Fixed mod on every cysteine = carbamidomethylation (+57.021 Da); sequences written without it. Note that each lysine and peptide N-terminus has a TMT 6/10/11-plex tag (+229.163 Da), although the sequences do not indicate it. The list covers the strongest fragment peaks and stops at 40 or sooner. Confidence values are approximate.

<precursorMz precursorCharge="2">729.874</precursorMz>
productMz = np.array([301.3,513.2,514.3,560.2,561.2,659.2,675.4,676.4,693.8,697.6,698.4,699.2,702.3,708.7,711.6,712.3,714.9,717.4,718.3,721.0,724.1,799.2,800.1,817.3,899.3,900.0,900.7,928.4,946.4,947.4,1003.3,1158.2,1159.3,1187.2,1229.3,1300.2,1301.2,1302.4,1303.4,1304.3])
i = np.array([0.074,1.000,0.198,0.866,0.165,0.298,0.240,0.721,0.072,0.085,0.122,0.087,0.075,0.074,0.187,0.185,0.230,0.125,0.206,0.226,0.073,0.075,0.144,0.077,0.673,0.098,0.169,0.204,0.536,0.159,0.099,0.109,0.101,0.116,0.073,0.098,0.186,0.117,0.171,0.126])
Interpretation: AGSDVASEGPSPR
Match confidence: 99%
Not ruled out: none
Elemental formula: C57[13C]4H100N17[15N]O23
Calculated mass: 1457.7313 Da
Share of listed intensity explained: 59%
Cleavages seen: 6 of 12
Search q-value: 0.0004
Protein match: Transmembrane protein 229A (Tmem229a, B9EJI9)
Position in protein: 2-14
Protein's organism: Mus musculus
Explained peaks:
301.3 b1
513.2 y5
514.3 y5+i
560.2 b4
561.2 b4+i
659.2 b5
702.3 a6
712.3 b6-H2O
721.0 parent-H2O^2
799.2 b7-H2O
800.1 y8
817.3 b7
899.3 y9
928.4 b8-H2O
946.4 b8
947.4 b8+i
1003.3 b9

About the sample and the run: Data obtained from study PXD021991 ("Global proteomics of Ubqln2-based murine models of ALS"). The study covers Homo sapiens and Mus musculus. Recorded for this sample: material: hippocampus; tmt channels: Ubqln2 knockout and wild type littermates mixed; method: TMT10-plex SPS-MS3, Orbitrap Fusion; fraction: 5. Proteolysis was carried out with trypsin. The peptide ions were fragmented by CID. MS2 resolution: low (0.5 m/z tolerance).